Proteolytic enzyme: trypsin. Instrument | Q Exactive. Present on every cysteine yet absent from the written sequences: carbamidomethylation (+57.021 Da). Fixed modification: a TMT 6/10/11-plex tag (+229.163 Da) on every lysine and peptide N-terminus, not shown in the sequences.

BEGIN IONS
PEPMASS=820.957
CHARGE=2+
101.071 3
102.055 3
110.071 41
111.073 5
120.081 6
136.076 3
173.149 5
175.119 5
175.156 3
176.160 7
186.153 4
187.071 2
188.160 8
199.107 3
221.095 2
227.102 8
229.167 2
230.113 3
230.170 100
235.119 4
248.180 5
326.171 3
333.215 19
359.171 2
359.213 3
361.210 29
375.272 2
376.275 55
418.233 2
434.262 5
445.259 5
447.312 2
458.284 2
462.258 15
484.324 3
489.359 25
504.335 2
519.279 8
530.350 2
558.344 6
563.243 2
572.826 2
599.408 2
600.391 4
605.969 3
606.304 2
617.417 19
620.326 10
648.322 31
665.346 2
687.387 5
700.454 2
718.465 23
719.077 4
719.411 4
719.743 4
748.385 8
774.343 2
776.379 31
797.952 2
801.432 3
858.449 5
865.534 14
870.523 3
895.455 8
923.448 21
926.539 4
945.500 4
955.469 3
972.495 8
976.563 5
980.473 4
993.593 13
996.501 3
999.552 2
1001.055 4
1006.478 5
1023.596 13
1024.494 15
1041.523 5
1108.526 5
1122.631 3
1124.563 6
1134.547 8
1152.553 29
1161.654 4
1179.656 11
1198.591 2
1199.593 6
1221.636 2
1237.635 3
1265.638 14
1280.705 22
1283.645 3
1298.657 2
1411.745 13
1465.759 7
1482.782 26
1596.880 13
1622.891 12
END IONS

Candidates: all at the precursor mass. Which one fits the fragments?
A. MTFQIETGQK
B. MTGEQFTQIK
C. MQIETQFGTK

Option B. How many b and y ions does each candidate match? 7 for A, 18 for B and 4 for C.

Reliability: 99%
Annotation:
Imm-Q 101.071
Imm-E 102.055
Imm-F 120.081
internal GE 187.071
internal TQ 230.113
cleaved tag 230.170
a1 333.215
b1 361.210
y1 376.275
a2 434.262
b2 462.258
y2 489.359
b3 519.279
y3-H2O 599.408
y3-NH3 600.391
y3 617.417
a4 620.326
b4 648.322
y4-H2O 700.454
y4 718.465
a5 748.385
b5 776.379
y5 865.534
a6 895.455
b6 923.448
y6-NH3 976.563
y6 993.593
a7 996.501
b7-H2O 1006.478
b7 1024.494
y7 1122.631
a8 1124.563
b8-H2O 1134.547
b8 1152.553
y8-H2O 1161.654
y8 1179.656
a9 1237.635
b9 1265.638
y9 1280.705